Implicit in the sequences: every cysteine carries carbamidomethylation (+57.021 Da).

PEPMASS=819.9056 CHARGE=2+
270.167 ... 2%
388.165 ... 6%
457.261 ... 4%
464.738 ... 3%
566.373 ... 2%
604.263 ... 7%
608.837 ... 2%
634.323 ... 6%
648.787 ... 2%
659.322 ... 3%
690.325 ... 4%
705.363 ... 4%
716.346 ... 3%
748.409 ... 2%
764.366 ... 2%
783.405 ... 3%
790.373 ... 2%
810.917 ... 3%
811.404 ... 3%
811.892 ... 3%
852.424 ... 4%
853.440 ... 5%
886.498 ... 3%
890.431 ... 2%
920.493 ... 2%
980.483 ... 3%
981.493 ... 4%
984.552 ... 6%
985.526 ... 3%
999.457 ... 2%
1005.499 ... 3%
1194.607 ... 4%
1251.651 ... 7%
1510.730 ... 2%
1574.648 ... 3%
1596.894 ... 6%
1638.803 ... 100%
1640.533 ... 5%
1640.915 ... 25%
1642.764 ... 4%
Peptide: NCIGK(+86.04)QFAMNELK
How sure: highly likely
Calculated monoisotopic mass: 1637.7905 Da
Intensity explained: 56%
Bonds covered: 6 of 12
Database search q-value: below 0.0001
Observed mass: 1637.797 Da
Stretches of unproven order: N1-I3, M9-K13
Explained peaks:
270.167 ... 2% = unassigned
388.165 ... 6% = b(3)
457.261 ... 4% = unassigned
464.738 ... 3% = unassigned
566.373 ... 2% = unassigned
604.263 ... 7% = unassigned
608.837 ... 2% = unassigned
634.323 ... 6% = y(5)
648.787 ... 2% = unassigned
659.322 ... 3% = b(5)
690.325 ... 4% = unassigned
705.363 ... 4% = y(6)
716.346 ... 3% = unassigned
748.409 ... 2% = unassigned
764.366 ... 2% = unassigned
783.405 ... 3% = unassigned
790.373 ... 2% = unassigned
810.917 ... 3% = unassigned
811.404 ... 3% = p-17^2
811.892 ... 3% = unassigned
852.424 ... 4% = y(7)
853.440 ... 5% = unassigned
886.498 ... 3% = unassigned
890.431 ... 2% = unassigned
920.493 ... 2% = unassigned
980.483 ... 3% = y(8)
981.493 ... 4% = y(8) iso1
984.552 ... 6% = unassigned
985.526 ... 3% = unassigned
999.457 ... 2% = unassigned
1005.499 ... 3% = b(8)
1194.607 ... 4% = y(9)
1251.651 ... 7% = y(10)
1510.730 ... 2% = unassigned
1574.648 ... 3% = unassigned
1596.894 ... 6% = unassigned
1638.803 ... 100% = p
1640.533 ... 5% = unassigned
1640.915 ... 25% = unassigned
1642.764 ... 4% = unassigned

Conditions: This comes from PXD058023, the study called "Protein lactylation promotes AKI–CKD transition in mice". This sample is of Mus musculus origin. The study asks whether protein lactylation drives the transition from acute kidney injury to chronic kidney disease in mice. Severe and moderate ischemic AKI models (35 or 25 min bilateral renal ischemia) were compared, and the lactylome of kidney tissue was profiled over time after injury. Recorded for this sample: material: kidney. Enzyme used for proteolysis: trypsin. Instrument used: timsTOF Pro. Multiply charged fragments may be listed at their singly charged m/z, since the data were charge-deconvoluted.